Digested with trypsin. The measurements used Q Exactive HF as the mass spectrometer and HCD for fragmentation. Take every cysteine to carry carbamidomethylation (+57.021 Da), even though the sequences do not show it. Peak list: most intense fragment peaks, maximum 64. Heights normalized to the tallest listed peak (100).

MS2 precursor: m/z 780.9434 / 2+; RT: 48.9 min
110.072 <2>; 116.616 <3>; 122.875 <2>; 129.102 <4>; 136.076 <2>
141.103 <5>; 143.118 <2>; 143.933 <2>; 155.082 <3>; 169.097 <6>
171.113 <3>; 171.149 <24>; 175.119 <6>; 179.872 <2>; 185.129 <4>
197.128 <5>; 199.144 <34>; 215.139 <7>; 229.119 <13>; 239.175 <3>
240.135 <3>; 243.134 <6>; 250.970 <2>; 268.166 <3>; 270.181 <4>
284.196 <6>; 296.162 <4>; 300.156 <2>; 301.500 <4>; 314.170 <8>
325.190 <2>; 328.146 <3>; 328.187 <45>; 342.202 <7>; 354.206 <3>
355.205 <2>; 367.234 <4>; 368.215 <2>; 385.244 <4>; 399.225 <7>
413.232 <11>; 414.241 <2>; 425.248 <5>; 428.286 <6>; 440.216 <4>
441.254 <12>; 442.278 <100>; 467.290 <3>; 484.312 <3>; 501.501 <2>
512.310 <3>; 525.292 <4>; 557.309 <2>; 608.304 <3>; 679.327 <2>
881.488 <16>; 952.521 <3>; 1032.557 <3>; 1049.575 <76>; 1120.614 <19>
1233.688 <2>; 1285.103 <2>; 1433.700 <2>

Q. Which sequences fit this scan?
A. VVEIAPAPNLDPGLR - 0.99

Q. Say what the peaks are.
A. internal AP-CO at 141.103, internal GL-CO at 143.118, internal PG at 155.082, internal AP at 169.097, internal GL at 171.113, a2 at 171.149, y1 at 175.119, internal IA at 185.129, b2 at 199.144, internal EI-CO at 215.139, internal VE at 229.119, internal APA at 240.135, internal EI at 243.134, internal PGL at 268.166, internal EIA-H2O at 296.162, internal EIA at 314.170, internal PNL at 325.190, b3 at 328.187, internal VEI at 342.202, y4-NH3 at 425.248, internal PNLD at 440.216, y4 at 442.278, a5 at 484.312, b5 at 512.310, y10++ at 525.292, y5 at 557.309, internal PAPNLD at 608.304, y8 at 881.488, y9 at 952.521, y10-NH3 at 1032.557, y10 at 1049.575, y11 at 1120.614, y12 at 1233.688